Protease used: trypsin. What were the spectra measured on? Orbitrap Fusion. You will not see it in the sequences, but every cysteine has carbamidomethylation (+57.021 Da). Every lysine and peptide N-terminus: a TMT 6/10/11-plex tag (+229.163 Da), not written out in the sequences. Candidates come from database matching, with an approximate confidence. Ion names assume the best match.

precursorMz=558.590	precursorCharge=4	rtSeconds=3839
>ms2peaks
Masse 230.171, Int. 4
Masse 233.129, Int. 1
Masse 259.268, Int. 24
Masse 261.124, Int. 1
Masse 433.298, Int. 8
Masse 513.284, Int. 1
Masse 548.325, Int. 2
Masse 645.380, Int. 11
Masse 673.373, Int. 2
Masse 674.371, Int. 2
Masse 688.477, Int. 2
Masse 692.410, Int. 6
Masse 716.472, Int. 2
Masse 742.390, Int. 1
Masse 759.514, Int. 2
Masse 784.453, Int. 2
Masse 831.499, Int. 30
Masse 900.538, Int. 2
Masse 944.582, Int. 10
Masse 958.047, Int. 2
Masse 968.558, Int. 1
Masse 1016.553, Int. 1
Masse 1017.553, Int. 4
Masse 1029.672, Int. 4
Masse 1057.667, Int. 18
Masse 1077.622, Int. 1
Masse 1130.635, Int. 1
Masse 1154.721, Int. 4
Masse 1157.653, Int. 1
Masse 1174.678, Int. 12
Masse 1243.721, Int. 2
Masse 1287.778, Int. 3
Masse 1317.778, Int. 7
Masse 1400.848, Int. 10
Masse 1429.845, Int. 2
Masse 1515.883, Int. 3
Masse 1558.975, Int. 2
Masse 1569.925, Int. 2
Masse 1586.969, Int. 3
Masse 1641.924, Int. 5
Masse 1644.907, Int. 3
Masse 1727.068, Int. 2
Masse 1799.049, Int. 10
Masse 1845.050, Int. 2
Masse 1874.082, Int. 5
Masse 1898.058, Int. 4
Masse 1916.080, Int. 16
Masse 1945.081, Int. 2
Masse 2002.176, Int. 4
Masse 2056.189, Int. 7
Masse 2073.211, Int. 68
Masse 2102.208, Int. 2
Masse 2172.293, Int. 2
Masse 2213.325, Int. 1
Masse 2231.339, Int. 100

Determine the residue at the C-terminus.
Lysine, written K.

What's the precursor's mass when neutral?
Mass (neutral) 2230.331 Da, computed as (m/z − 1.00728) × 4.

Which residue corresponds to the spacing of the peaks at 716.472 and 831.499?
Spacing 115.027 -> aspartate (D), residue mass 115.027.

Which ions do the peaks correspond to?
433.30 y2 +GK, 548.33 y3 +D, 645.38 y4 +P, 1077.62 y7 +YLR, 1174.68 y8 +P, 1400.85 y10 +IL, 1515.88 y11 +D, 1644.91 y12 +E, 716.47 b2 +KE, 831.50 b3 +D, 944.58 b4 +I, 1057.67 b5 +L, 1154.72 b6 +P, 1317.78 b7 +Y, 1586.97 b9 +LR, 1799.05 b11 +PD, 784.45 y5-17, 1157.65 y8-17, 692.41 y10-17^2+, 688.48 a2, 1029.67 a5, 1558.98 a9, 2231.34 prec, 742.39 int(PYLRPD), 230.17 intact tag

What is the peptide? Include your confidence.
KEDILPYLRPDGK
Confidence in the match: secure, 99%

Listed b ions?
b2, b3, b4, b5, b6, b7, b9 and b11.